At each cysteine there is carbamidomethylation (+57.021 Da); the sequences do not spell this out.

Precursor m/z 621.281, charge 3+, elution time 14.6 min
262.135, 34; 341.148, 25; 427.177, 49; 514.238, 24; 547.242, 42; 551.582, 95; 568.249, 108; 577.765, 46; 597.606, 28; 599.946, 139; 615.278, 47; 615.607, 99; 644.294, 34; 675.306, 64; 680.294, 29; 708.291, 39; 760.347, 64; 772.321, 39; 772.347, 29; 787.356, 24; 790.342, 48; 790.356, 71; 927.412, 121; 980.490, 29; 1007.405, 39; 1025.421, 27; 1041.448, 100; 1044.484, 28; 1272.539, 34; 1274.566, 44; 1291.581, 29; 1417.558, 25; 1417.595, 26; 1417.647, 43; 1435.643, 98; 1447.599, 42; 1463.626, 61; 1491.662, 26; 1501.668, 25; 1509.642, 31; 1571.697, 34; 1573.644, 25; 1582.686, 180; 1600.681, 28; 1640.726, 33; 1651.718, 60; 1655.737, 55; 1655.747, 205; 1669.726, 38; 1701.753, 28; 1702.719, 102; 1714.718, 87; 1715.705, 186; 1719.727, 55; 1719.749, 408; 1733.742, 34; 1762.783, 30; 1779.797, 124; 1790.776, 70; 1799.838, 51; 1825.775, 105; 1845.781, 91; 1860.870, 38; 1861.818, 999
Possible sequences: {"AAHM[Oxidation]SGHLNHNYNHDK": "99%"}
Chemical formula: C77H112N28O25S
Bonds covered: 13 of 15
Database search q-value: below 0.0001
Precursor neutral mass: 1860.821 Da
Residues whose order the peaks leave open: S5-G6, N11-Y12
Annotation:
y2	262.135
b4	427.177
y9^2	577.765
p-CH4SO^3	599.946
p-H2O^3	615.278
p-NH3^3	615.607
b12^2	675.306
a7	680.294
b7	708.291
y6-H2O	772.347
y6	790.342
y7	927.412
y8	1041.448
y10-NH3	1274.566
y10	1291.581
y12-H2O	1417.647
y12	1435.643
b13	1463.626
y13	1582.686
b14	1600.681
b15-CH4SO	1651.718
y14-CH4SO	1655.737
y14-H2O	1701.753
y14-NH3	1702.719
b15	1715.705
y14	1719.749
y15	1790.776
p	1861.818

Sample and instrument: The sample originates from Chryseobacterium nematophagum. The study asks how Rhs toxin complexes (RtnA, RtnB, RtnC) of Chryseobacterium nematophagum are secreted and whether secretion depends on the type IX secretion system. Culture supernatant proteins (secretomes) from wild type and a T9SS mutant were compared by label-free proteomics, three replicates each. Sample details: material: culture supernatant (secreted proteins); genotype: wild type; time: overnight culture; extract: TCA precipitation. The sample was digested using trypsin. Data were collected on timsTOF HT.